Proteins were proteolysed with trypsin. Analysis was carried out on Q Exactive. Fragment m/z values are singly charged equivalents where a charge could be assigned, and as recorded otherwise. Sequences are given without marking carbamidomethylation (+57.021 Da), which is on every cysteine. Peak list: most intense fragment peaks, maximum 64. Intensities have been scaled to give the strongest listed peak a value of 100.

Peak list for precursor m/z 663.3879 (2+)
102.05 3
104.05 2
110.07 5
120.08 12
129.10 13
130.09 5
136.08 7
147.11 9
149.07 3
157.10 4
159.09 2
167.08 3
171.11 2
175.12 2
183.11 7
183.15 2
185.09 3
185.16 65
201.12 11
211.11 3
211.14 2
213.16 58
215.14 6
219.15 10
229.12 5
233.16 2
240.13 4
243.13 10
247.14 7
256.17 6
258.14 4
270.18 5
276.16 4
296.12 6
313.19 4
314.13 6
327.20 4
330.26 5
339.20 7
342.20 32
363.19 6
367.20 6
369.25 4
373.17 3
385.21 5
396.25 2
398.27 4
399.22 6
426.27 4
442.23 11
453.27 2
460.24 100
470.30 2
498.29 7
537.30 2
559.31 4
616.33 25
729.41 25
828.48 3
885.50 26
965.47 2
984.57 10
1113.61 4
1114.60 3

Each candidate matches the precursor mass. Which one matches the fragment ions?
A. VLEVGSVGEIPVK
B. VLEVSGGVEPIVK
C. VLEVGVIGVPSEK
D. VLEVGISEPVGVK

C fits best. Counting the matched b and y ions gives 8 for A, 6 for B, 14 for C and 8 for D.

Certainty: near certain
Labelled peaks: 102.05 is imm(E); 129.10 is y1-18; 130.09 is y1-17; 147.11 is y1; 157.10 is internal VG; 167.08 is internal PS-18; 171.11 is internal IG; 185.09 is internal PS; 185.16 is a2; 201.12 is internal EV-28; 211.11 is internal EV-18; 213.16 is b2; 215.14 is internal LE-28; 229.12 is internal EV; 243.13 is internal LE; 256.17 is internal VGV; 258.14 is y2-18; 270.18 is internal GVI; 276.16 is y2; 296.12 is internal PSE-18; 314.13 is internal PSE; 327.20 is internal GVIG; 342.20 is b3; 363.19 is y3; 369.25 is internal VGVI; 385.21 is internal EVGV; 399.22 is internal LEVG; 442.23 is y4-18; 460.24 is y4; 470.30 is a5; 498.29 is b5; 559.31 is y5; 616.33 is y6; 729.41 is y7; 828.48 is y8; 885.50 is y9; 984.57 is y10; 1113.61 is y11